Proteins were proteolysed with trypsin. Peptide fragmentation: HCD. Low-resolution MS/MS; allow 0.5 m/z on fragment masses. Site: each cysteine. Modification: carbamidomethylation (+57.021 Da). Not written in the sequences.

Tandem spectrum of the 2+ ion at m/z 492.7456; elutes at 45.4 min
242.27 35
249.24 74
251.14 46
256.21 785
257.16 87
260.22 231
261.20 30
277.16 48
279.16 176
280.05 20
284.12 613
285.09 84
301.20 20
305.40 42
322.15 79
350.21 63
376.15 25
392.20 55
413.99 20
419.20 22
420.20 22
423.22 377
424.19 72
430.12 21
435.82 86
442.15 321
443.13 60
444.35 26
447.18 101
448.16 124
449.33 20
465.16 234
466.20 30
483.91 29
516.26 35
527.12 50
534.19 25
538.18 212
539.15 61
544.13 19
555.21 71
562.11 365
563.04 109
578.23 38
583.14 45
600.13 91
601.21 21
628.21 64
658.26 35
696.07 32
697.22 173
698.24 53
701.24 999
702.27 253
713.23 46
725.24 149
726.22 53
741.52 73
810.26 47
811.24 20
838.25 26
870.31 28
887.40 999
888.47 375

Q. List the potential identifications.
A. PWYDYLK - 99%

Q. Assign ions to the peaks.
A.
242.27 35 ?
249.24 74 ?
251.14 46 ?
256.21 785 a_2+
257.16 87 ?
260.22 231 y_2+
261.20 30 ?
277.16 48 ?
279.16 176 ?
280.05 20 ?
284.12 613 b_2+
285.09 84 ?
301.20 20 ?
305.40 42 ?
322.15 79 ?
350.21 63 ?
376.15 25 ?
392.20 55 ?
413.99 20 ?
419.20 22 a_3+
420.20 22 ?
423.22 377 y_3+
424.19 72 y_3+ isotope
430.12 21 ?
435.82 86 ?
442.15 321 ?
443.13 60 ?
444.35 26 ?
447.18 101 b_3+
448.16 124 ?
449.33 20 ?
465.16 234 ?
466.20 30 ?
483.91 29 ?
516.26 35 ?
527.12 50 ?
534.19 25 a_4+
538.18 212 y_4+
539.15 61 y_4+ isotope
544.13 19 b_4-H2O+
555.21 71 ?
562.11 365 b_4+
563.04 109 b_4+ isotope
578.23 38 ?
583.14 45 ?
600.13 91 ?
601.21 21 ?
628.21 64 ?
658.26 35 ?
696.07 32 ?
697.22 173 a_5+
698.24 53 ?
701.24 999 y_5+
702.27 253 y_5+ isotope
713.23 46 ?
725.24 149 b_5+
726.22 53 b_5+ isotope
741.52 73 ?
810.26 47 ?
811.24 20 ?
838.25 26 b_6+
870.31 28 ?
887.40 999 y_6+
888.47 375 y_6+ isotope

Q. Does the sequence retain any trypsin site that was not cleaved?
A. Zero.

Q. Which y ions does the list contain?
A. y2, y3, y4, y5 and y6.